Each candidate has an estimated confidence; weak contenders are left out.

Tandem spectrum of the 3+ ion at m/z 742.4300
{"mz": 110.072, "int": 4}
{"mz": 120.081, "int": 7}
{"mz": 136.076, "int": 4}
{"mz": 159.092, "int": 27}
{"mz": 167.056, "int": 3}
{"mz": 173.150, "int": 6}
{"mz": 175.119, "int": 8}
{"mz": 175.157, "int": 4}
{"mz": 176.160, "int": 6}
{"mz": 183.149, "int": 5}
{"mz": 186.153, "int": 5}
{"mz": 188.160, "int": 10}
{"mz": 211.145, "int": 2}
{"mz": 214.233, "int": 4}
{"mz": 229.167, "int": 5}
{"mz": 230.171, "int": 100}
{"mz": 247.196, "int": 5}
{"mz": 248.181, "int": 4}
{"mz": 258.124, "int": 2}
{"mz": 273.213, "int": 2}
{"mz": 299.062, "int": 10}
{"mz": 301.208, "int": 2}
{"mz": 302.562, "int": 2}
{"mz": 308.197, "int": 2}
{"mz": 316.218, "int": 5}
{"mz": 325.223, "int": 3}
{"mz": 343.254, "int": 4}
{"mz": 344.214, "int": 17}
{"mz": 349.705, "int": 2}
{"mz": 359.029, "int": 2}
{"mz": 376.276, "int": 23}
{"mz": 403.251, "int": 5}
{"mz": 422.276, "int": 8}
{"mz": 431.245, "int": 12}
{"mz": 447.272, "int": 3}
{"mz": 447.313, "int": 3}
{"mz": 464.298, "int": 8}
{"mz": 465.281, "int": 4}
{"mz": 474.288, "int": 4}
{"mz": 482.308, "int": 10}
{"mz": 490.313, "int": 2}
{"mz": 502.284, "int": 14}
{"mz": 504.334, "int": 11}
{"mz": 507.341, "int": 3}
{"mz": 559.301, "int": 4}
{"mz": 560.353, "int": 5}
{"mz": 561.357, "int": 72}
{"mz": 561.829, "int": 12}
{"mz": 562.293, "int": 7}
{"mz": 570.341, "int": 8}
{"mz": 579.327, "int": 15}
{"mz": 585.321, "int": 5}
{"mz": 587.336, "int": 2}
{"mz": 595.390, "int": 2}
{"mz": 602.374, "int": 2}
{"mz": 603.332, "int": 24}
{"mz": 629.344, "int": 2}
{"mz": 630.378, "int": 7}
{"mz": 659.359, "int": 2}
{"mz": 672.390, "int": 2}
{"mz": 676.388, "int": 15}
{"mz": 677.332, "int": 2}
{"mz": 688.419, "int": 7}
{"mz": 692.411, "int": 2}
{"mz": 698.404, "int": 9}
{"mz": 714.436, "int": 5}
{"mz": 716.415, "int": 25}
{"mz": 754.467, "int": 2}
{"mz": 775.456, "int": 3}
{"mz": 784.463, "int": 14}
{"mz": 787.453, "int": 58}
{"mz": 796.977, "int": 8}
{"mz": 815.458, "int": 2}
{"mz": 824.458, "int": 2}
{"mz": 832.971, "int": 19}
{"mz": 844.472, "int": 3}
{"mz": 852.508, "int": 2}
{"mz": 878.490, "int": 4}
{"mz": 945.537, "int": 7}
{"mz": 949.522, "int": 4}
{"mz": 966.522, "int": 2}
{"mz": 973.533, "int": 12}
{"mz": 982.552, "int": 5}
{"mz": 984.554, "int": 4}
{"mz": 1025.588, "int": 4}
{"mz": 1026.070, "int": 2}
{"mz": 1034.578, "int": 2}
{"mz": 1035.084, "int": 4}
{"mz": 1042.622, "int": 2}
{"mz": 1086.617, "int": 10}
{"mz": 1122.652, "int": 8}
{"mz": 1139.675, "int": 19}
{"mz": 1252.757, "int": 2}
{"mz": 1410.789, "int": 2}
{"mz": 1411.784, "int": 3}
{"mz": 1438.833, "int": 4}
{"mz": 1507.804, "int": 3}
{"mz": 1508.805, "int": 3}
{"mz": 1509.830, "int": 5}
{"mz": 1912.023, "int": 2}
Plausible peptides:
#1 [+229.1629]-NSATLAWLPPLRDGGAK[+229.1629] - probable
Elemental formula: C95[13C]8H167N25[15N]2O27 | Monoisotopic mass: 2224.2734 Da | Share of listed intensity explained: 71% | Source protein: Titin (Ttn, A2ASS6) | Position in protein: 20602-20618 | Residues whose order the peaks leave open: P10-R12
Ions assigned:
376.276: y1
447.313: y2
504.334: y3
561.357: y4
676.388: y5
1042.622: y8
1139.675: y9
570.341: y9++
1252.757: y10
1438.833: y11
344.214: b1
431.245: b2
502.284: b3
603.332: b4
716.415: b5
787.453: b6
973.533: b7
1086.617: b8
775.456: b12++
832.971: b13++
659.359: y5-NH3
815.458: y6-NH3
1025.588: y8-NH3
1122.652: y9-NH3
561.829: y9-NH3++
585.321: b4-H2O
698.404: b5-H2O
824.458: b13-NH3++
316.218: a1
403.251: a2
474.288: a3
688.419: a5
945.537: a7
183.149: int. LP-CO
211.145: int. LP
258.124: int. AW
308.197: int. LPP
464.298: int. PPLR
579.327: int. PPLRD
159.092: Imm-W
230.171: tag ion

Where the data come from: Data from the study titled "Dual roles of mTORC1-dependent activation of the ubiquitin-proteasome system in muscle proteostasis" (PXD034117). The sample was sourced from Mus musculus. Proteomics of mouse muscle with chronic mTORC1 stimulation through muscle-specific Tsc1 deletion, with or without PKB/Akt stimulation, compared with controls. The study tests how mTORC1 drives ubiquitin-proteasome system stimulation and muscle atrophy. Experimental condition: material: skeletal muscle. Proteins were digested with trypsin. Instrument = Q Exactive HF.